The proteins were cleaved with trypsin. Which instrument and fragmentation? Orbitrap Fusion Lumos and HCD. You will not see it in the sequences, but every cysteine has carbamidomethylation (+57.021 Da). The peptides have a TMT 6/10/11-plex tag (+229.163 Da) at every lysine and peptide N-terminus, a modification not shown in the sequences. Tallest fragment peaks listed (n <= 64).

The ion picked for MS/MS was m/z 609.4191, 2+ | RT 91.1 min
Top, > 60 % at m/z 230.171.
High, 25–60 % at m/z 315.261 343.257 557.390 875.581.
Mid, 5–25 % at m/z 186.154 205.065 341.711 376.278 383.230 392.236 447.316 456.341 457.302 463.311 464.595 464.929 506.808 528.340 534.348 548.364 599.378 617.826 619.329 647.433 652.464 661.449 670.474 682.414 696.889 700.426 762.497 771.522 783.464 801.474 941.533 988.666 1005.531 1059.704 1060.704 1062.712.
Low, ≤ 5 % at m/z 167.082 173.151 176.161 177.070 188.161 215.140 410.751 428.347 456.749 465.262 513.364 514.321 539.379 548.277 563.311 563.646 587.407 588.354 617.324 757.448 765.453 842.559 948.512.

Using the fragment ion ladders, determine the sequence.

Precursor: m/z 609.4191; charge: 2+; neutral mass: 1216.824 Da.

y series | from C-terminus | start H2O + H+ (19.018):
y1 376.278: +357.260 = K(+229.16)
y2 447.316: +71.038 = A
y3 548.364: +101.048 = T
y4 661.449: +113.085 = L/I
y5 762.497: +101.048 = T
y6 875.581: +113.084 = L/I
Beyond the last y ion, up to the whole peptide (MH+): 342.25 = L/I with the terminal +229.16

b fragments, read from the N-terminus, starting with one proton (1.007):
b1 343.257: +342.250 = L/I with the terminal +229.16
b2 456.341: +113.084 = L/I
b3 557.390: +101.049 = T
b4 670.474: +113.084 = L/I
b5 771.522: +101.048 = T
b6 842.559: +71.037 = A
Whole peptide (MH+, less water) minus the last b ion: 357.26 = K(+229.16)

ILTITAK, calculated mass 1216.816 Da, is the peptide that was matched. Note that the steps do not separate L from I.

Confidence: 0.99
Annotated peaks:
230.171 → cleaved tag
315.261 → a1
343.257 → b1
376.278 → y1
428.347 → a2
447.316 → y2
456.341 → b2
539.379 → b3-H2O
548.364 → y3
557.390 → b3
652.464 → b4-H2O
661.449 → y4
670.474 → b4
762.497 → y5
771.522 → b5
842.559 → b6
875.581 → y6